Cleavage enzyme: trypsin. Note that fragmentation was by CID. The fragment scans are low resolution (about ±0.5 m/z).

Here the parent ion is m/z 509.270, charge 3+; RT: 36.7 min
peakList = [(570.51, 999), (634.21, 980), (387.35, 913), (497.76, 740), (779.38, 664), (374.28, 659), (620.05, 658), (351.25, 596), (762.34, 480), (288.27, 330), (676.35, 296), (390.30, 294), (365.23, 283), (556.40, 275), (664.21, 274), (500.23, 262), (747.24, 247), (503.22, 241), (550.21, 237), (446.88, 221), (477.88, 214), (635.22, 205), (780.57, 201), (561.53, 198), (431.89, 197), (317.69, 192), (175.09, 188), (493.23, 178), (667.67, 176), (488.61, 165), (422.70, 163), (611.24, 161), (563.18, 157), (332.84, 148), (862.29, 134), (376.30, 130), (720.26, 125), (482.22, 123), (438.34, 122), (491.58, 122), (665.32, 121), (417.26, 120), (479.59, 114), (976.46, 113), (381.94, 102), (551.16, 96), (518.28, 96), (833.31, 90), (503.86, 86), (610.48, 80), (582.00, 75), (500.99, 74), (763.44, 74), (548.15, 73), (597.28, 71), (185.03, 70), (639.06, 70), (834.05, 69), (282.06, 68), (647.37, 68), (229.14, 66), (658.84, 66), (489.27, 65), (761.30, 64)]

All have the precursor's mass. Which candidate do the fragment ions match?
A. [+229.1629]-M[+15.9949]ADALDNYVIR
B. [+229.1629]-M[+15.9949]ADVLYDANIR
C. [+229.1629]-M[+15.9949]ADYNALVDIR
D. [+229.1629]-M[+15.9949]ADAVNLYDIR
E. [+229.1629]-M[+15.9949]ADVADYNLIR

A ([+229.1629]-M[+15.9949]ADALDNYVIR).

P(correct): 99%
Peak identities:
175.09 y1
282.06 b3++
288.27 y2
332.84 y5++
365.23 b5-H2O++
374.28 b5++
387.35 y3
390.30 y6++
422.70 b6-H2O++
431.89 b6++
446.88 y7++
482.22 y8++
488.61 b7++
503.22 prec-H2O+++
550.21 y4
551.16 y4 isotope
563.18 b3
570.51 b8++
620.05 b9++
634.21 b4
635.22 b4 isotope
647.37 y5-NH3
664.21 y5
665.32 y5 isotope
676.35 b10++
747.24 b5
761.30 y6-H2O
779.38 y6
780.57 y6 isotope
862.29 b6
976.46 b7